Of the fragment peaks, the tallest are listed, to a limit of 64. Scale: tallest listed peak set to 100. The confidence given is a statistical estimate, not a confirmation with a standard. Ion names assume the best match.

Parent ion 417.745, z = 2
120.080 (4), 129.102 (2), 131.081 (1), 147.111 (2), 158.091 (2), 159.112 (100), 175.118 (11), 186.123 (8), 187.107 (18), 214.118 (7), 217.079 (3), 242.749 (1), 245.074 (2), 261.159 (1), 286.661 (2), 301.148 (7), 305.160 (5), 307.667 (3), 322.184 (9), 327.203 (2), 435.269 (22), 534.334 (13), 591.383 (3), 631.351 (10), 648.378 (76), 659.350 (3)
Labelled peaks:
ion	m/z
a2	159.112
y5	648.378
y3	435.269
b2	187.107
y4	534.334
y1	175.118
y5-NH3	631.351
y2	322.184
internal VN-CO	186.123
b3	301.148
internal VN	214.118
y2-NH3	305.160
imm. F	120.080
internal NVL	327.203
y1-NH3	158.091
internal LF	261.159
Top hit: SVNVLFR (99%)
Modifications: none
Formula: C38H63N11O10
Share of listed intensity explained: 93%
From protein: DUF3453 domain-containing protein (symk-1, O16929)
Protein positions: 921-927
Taxon: Caenorhabditis elegans
Measured neutral mass: 833.475 Da
Residues whose order the peaks leave open: S1-V2

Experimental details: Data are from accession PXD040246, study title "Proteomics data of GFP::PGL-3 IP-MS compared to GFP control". The sample is from Caenorhabditis elegans. The proteins were cleaved with trypsin. Instrument and fragmentation method: Orbitrap Exploris 480, HCD.